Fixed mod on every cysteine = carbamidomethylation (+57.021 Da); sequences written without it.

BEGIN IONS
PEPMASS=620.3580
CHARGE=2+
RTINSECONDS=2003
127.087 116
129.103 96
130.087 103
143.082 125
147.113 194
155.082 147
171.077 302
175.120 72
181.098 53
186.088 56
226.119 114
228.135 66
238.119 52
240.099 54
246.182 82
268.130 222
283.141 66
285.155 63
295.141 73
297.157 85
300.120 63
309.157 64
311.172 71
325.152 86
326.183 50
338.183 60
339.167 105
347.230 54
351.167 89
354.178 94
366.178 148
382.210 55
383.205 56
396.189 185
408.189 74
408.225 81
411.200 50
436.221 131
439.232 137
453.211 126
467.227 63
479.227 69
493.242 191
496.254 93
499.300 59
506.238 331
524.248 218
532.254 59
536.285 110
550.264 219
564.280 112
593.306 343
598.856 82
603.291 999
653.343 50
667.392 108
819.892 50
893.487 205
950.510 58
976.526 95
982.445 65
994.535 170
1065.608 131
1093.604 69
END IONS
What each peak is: 147.113 [y1], 246.182 [y2], 347.230 [y3], 143.082 [b1], 499.300 [b4], 667.392 [b6], 893.487 [b8], 994.535 [b9], 1093.604 [b10], 129.103 [y1-H2O], 130.087 [y1-NH3], 976.526 [b9-H2O], 1065.608 [a10]
Likeliest peptide: (+43.01)-VSIRPAPETVK
Probability correct: 0.75
Alternatives: nothing close
Neutral mass: 1238.701 Da

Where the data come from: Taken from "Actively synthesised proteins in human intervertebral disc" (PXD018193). Origin (species): Homo sapiens. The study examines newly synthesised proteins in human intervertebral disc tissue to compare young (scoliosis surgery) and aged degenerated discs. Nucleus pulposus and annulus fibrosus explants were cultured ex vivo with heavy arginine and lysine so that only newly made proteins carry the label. Experimental condition: material: annulus fibrosus; clinical group: adolescent idiopathic scoliosis (young, non-degenerated); treatment: ex vivo explant culture with heavy arginine and lysine in hypoxia (1% oxygen); time: 7 days; medium: arginine- and lysine-free alpha-MEM with 10% dialysed FBS, Arg6 and Lys4. Enzymatic digestion was performed using trypsin. Mass spectrometer Orbitrap Fusion Lumos, fragmentation HCD.